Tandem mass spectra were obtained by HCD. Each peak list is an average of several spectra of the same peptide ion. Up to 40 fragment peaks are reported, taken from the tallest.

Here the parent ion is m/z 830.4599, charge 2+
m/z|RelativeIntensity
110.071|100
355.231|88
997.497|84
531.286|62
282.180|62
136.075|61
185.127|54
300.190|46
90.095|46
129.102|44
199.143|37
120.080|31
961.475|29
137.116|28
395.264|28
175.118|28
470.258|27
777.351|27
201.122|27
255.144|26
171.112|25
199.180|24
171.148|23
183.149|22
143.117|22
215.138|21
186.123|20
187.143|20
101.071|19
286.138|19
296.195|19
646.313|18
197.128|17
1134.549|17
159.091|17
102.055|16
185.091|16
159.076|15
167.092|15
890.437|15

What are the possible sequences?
{"VVTLIHPIAMDDGLR(+10.01)": 0.99}

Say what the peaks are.
y1+ 185.127, y3+ 355.231, y4+ 470.258, y9+ 997.497, y10+ 1134.549, b2+ 199.143, b3+ 300.190, b3-H2O+ 282.180, b4-H2O+ 395.264, a2+ 171.148, int. GL-CO 143.117, int. GL 171.112, int. TL-CO 187.143, int. TL-H2O 197.128, int. VT 201.122, int. TL 215.138, int. DGL 286.138, Imm-H 110.071